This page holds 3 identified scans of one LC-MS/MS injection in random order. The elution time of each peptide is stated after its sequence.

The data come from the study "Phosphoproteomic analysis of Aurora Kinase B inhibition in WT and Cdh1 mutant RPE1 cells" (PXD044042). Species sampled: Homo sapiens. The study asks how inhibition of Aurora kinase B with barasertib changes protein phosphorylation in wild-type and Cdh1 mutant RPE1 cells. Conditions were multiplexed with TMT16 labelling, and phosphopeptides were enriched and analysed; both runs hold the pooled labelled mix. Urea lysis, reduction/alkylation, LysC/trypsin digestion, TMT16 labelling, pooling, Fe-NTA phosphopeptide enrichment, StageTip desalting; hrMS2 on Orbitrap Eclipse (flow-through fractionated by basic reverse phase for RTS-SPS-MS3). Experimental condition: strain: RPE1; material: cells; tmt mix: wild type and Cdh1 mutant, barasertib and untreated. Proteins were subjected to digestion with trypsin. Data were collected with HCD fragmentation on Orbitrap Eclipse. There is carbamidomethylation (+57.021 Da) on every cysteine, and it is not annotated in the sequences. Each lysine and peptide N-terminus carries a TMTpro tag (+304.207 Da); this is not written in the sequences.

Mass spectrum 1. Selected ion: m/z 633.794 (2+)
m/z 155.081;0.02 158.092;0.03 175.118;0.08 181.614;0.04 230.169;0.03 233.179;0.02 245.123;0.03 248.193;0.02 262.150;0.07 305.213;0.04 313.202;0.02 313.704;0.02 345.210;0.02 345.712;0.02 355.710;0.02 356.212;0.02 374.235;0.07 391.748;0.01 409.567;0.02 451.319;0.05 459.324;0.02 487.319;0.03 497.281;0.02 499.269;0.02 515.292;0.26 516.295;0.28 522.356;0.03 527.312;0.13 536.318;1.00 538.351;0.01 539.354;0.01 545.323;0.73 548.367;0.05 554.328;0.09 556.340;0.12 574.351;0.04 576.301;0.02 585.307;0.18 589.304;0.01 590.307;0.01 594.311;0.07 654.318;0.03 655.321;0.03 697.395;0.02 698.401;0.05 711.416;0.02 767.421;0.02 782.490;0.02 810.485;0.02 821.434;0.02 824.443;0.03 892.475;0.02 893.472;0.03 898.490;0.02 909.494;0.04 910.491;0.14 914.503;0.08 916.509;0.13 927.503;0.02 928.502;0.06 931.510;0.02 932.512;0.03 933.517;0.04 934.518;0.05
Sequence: S(+79.97)LS(+79.97)PGVSR
Estimated probability: 99%
Interpreted peaks: 515.292 y5 | 585.307 b2 | 175.118 y1 | 262.150 y2 | 305.213 intact tag | 654.318 b3-H3PO4 | 245.123 y2-NH3 | 158.092 y1-NH3 | 487.319 b2-H3PO4 | 497.281 y5-H2O | 697.395 y7-H3PO4
tR = 19.8 min

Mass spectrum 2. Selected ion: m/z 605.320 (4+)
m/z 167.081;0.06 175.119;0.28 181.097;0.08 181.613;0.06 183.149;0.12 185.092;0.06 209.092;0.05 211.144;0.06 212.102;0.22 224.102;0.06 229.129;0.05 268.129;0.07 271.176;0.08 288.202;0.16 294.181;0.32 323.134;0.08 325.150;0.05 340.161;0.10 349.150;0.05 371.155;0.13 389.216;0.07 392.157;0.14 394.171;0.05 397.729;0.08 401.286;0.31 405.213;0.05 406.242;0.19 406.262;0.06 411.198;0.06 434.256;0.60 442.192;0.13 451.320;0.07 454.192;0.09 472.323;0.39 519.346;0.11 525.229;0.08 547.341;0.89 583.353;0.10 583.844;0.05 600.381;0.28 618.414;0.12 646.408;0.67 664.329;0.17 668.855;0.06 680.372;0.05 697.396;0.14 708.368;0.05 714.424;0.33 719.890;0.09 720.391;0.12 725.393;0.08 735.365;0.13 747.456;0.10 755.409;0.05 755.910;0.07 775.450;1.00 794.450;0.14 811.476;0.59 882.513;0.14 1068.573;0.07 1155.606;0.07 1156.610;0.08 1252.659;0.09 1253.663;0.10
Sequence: ELVEPLT(+79.97)PSGEAPNQALLR
Estimated probability: 90%
Other contenders: ELVEPLTPS(+79.97)GEAPNQALLR [10%]
Positional isomers that this scan does not fully resolve.
Interpreted peaks, assuming the first: 775.450 b4 | 547.341 b2 | 646.408 b3 | 434.256 b1 | 811.476 y7 | 472.323 y4 | 714.424 y6 | 401.286 y3 | 175.119 y1 | 600.381 y5 | 212.102 int(PN) | 406.242 y7 2+ | 288.202 y2 | 882.513 y8 | 794.450 y7-NH3 | 392.157 int(PLT(+79.97)) | 697.396 y6-NH3 | 371.155 int(PSGE) | 442.192 int(PSGEA) | 618.414 a3 | 183.149 int(PL-CO) | 519.346 a2 | 340.161 int(PNQ) | 583.353 y5-NH3 | 747.456 a4 | 1253.663 y12 isotope | 1252.659 y12 | 1156.610 y11 isotope | 271.176 y2-NH3 | 397.729 y7-NH3 2+ | 1068.573 y10 | 1155.606 y11 | 211.144 int(PL) | 167.081 int(PS-H2O) | 185.092 int(PS) | 406.262 a1 | 411.198 int(APNQ)
tR = 80.6 min

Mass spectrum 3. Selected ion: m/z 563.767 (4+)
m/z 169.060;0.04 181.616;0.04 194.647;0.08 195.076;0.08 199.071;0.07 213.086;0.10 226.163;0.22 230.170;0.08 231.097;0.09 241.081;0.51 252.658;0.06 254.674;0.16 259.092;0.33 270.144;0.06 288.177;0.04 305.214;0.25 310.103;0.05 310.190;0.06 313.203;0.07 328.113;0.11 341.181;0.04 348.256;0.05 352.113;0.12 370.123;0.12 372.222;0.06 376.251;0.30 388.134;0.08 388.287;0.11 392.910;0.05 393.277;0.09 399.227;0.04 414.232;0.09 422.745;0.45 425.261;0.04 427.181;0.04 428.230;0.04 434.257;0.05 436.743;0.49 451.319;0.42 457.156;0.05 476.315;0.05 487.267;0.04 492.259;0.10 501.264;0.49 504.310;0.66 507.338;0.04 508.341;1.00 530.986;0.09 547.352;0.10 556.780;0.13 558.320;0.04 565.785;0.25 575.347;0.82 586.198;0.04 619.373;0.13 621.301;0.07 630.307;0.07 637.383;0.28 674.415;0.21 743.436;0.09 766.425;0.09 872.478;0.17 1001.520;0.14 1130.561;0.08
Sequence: AQAVS(+79.97)EEEEEEEGK
Estimated probability: 99%
Interpreted peaks: 508.341 y2 | 575.347 b3 | 504.310 b2 | 241.081 int(EE-H2O) | 451.319 y1 | 259.092 int(EE) | 376.251 b1 | 637.383 y3 | 305.214 intact tag | 226.163 y1 2+ | 674.415 b4 | 872.478 b6-H3PO4 | 254.674 y2 2+ | 1001.520 b7-H3PO4 | 619.373 y3-H2O | 370.123 int(EEE-H2O) | 547.352 a3 | 231.097 int(EE-CO) | 743.436 b5-H3PO4 | 766.425 y4 | 388.134 int(EEE) | 1130.561 b8-H3PO4 | 310.190 y3-H2O 2+ | 476.315 a2 | 348.256 a1 | 558.320 b3-NH3
tR = 21.8 min